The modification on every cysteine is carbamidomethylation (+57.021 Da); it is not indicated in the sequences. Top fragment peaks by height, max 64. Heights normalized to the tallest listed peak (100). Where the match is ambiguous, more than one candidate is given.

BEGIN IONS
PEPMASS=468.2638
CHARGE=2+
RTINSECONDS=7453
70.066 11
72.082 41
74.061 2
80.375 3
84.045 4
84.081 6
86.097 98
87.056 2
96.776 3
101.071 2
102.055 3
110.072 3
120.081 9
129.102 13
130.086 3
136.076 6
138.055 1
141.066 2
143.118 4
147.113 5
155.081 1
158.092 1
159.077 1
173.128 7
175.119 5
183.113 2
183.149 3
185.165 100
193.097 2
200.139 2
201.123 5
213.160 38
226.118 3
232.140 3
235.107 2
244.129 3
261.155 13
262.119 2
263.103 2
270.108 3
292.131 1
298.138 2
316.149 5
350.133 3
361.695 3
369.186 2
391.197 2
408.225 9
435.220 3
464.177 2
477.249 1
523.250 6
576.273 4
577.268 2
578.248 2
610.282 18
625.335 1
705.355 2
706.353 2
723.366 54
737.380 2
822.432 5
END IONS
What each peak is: 185.165 = a2, 86.097 = imm L/I, 723.366 = y6, 72.082 = imm V, 213.160 = b2, 610.282 = y5, 129.102 = y1-H2O, 261.155 = y2, 120.081 = imm F, 408.225 = y3, 173.128 = int(LS-CO), 523.250 = y4, 84.081 = imm K-NH3, 822.432 = y7, 201.123 = int(LS), 147.113 = y1, 316.149 = int(LSD), 244.129 = y2-NH3, 130.086 = y1-NH3, 350.133 = int(SDF), 298.138 = int(LSD-H2O), 183.113 = int(LS-H2O), 87.056 = imm N, 705.355 = y6-H2O, 235.107 = int(DF-CO), 391.197 = y3-NH3, 263.103 = int(DF), 464.177 = int(SDFN), 262.119 = int(FN)
Putative peptide: LVLSDFNK [0.99]
Mods: none | Theoretical neutral mass: 934.5124 Da | Mass error: +0.7 ppm | Matched intensity: 83% | Bonds covered: 7 of 7 | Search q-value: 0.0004 | Measured neutral mass: 934.513 Da | Order not fixed by the main ion series: none

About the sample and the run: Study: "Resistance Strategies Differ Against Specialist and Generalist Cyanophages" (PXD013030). Recorded for this sample: organism: Synechococcus; treatment: cyanophage infection. The digest was prepared with trypsin. Spectra were recorded on Q Exactive using HCD fragmentation.